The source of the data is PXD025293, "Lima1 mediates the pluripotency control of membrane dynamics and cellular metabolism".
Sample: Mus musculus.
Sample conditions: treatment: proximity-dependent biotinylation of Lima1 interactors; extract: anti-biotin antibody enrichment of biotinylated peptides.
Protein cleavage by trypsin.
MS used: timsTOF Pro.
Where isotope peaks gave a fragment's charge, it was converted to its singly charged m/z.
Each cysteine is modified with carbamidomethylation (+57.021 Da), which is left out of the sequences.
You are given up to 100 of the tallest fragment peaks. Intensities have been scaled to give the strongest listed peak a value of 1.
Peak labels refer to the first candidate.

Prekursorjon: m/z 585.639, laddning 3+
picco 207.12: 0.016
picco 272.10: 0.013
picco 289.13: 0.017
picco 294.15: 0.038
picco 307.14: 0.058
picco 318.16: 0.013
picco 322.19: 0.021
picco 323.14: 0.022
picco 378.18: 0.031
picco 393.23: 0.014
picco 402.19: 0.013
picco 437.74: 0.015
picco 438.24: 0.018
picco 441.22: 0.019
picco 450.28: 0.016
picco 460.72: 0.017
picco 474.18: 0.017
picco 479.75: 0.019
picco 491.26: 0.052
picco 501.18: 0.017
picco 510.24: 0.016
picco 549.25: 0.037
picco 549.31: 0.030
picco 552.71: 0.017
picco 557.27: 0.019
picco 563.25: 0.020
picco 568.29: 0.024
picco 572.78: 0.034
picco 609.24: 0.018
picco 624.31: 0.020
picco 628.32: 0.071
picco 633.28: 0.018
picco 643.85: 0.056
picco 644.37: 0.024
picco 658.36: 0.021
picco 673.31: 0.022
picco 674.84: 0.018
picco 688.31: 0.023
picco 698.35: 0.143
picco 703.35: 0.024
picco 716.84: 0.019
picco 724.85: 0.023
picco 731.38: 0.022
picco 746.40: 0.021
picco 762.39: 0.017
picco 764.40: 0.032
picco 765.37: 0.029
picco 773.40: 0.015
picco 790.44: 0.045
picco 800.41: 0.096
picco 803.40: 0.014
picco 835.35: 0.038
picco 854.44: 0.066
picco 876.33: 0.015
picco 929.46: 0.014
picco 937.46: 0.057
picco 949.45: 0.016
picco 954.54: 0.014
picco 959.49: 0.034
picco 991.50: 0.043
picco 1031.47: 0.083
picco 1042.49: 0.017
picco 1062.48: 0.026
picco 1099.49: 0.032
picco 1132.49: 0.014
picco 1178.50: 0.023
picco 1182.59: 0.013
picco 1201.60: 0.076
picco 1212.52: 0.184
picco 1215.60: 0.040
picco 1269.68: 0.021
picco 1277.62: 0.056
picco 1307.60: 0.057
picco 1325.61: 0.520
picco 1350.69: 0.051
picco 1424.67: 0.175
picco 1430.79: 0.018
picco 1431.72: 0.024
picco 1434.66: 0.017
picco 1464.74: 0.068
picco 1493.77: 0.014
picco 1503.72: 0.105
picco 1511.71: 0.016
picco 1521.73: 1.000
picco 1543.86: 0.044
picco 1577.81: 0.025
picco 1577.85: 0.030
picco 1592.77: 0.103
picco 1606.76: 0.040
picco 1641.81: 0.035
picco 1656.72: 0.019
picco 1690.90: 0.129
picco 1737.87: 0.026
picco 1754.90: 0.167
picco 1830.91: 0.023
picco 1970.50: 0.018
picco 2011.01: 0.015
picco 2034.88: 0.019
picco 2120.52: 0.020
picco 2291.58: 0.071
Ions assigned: 294.15 y2 +M[+15.9949]K, 441.22 y3 +F, 698.35 y6 +SGI, 854.44 y8 +GV, 991.50 y9 +H, 568.29 y11²⁺ +GS, 1277.62 y13 +AA, 1641.81 y16 +INH, 549.31 b5, 764.40 b8 +AGS, 479.75 b10²⁺ +HG, 1201.60 b13 +VSG, 731.38 b15²⁺ +IF, 790.44 y8-CH4SO, 1350.69 y14-CH4SO, 1464.74 y15-CH4SO, 1511.71 y15-NH3, 1577.81 y16-CH4SO, 746.40 b8-H2O, 1754.90 precursor
Possible sequences:
1. IINHAAGSHGVSGIFM[+15.9949]K (confidence 90%)
Elemental formula: C77H123N23O22S; Calculated monoisotopic mass: 1753.8934 Da; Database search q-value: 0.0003; Protein: Endoplasmic reticulum-Golgi intermediate compartment protein 2 (Ergic2, Q9CR89); Order not fixed by the main ion series: I2-H4, G7-S8, S12-G13, M16-K17